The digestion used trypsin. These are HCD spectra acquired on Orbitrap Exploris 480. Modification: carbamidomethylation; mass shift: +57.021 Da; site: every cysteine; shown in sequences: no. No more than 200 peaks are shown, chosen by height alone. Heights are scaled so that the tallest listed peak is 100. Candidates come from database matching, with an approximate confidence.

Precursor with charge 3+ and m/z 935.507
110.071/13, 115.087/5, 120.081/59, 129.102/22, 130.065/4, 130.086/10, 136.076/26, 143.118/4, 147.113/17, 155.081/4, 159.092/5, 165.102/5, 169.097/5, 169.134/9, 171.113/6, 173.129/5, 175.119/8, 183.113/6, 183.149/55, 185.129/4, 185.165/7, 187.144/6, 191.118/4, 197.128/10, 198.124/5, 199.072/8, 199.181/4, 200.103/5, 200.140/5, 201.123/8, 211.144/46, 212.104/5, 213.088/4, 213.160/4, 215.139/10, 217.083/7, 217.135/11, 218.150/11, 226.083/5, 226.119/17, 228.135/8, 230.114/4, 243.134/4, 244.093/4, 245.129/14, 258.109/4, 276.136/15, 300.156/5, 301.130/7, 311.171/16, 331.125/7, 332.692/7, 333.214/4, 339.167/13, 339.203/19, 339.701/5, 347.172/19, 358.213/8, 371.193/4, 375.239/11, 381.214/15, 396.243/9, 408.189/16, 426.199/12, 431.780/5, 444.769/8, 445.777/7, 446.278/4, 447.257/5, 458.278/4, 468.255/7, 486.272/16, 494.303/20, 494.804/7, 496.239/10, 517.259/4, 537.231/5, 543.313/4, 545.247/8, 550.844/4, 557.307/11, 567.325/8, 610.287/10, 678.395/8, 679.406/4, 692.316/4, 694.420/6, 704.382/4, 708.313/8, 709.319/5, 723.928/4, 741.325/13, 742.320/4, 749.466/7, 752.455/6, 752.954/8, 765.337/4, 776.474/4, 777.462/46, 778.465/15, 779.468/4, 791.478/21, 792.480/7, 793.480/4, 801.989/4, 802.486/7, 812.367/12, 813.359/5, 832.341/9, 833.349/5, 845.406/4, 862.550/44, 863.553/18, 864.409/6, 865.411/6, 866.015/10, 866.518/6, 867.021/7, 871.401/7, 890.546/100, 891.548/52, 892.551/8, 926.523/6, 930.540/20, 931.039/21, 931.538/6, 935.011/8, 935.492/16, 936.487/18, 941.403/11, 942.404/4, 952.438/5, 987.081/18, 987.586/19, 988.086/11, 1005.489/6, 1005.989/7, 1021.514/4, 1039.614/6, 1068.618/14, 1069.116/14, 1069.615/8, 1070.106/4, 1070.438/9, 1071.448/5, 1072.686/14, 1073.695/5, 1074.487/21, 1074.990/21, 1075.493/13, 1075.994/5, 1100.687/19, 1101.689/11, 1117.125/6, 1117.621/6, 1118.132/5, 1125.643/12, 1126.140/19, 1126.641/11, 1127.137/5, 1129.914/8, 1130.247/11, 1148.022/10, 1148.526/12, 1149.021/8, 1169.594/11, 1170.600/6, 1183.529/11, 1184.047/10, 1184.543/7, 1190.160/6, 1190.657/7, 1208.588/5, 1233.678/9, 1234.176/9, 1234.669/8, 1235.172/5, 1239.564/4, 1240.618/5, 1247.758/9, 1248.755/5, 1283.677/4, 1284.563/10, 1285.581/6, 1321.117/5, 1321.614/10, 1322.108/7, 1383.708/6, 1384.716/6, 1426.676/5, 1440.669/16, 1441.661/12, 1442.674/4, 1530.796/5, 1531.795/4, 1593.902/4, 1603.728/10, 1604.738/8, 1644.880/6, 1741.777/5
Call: [-17.0265]-QNISENYLEQVFSALRKAGIINSVK - probable
Formula: C125H202N34O39
Share of listed intensity explained: 28%
Cleavages seen: 13 of 24
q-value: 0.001
Order not shown by the fragments: Q1-N2, F12-I21, S23-V24
Fragment annotation: 120.08 [imm F], 129.10 [y(1)-H2O], 130.09 [y(1)-NH3], 136.08 [imm Y], 147.11 [y(1)], 226.08 [b(2)], 311.17 [a(3)], 331.13 [internal-SEN], 333.21 [y(3)], 339.17 [b(3)], 371.19 [internal-LEQ], 408.19 [b(4)-H2O], 426.20 [b(4)], 447.26 [y(4)], 537.23 [b(5)-H2O], 543.31 [y(5)-NH3], 752.46 [y(14)++], 752.95 [y(14)++ 13C], 801.99 [y(15)++], 802.49 [y(15)++ 13C], 832.34 [b(7)], 833.35 [b(7) 13C], 866.02 [y(16)++], 866.52 [y(16)++ 13C], 867.02 [y(16)++ 13C2], 930.54 [y(17)++], 931.04 [y(17)++ 13C], 931.54 [y(17)++ 13C2], 987.08 [y(18)++], 987.59 [y(18)++ 13C], 988.09 [y(18)++ 13C2], 1068.62 [y(19)++], 1069.12 [y(19)++ 13C], 1069.62 [y(19)++ 13C2], 1074.49 [b(9)], 1075.49 [b(9) 13C], 1117.13 [y(20)-NH3++], 1117.62 [y(20)-NH3++ 13C], 1118.13 [y(20)-NH3++ 13C2], 1125.64 [y(20)++], 1126.14 [y(20)++ 13C], 1126.64 [y(20)++ 13C2], 1127.14 [y(20)++ 13C3], 1190.16 [y(21)++], 1190.66 [y(21)++ 13C], 1233.68 [y(22)++], 1234.18 [y(22)++ 13C], 1234.67 [y(22)++ 13C2], 1235.17 [y(22)++ 13C3], 1284.56 [b(11)-NH3]
Probable co-eluting peptide: VPDRVPLIPIFQAFPFYHYGVTLEEAMNDYAK (4+), giving 197.13 [b(2)], 218.15 [y(2)], 381.21 [y(3)], 468.26 [b(4)], 496.24 [y(4)], 567.33 [b(5)], 610.29 [y(5)], 741.33 [y(6)], 777.46 [b(7)], 812.37 [y(7)], 890.55 [b(8)], 941.40 [y(8)], 1100.69 [b(10)], 1183.53 [y(10)], 1247.76 [b(11)], 1440.67 [y(13)], 1603.73 [y(14)]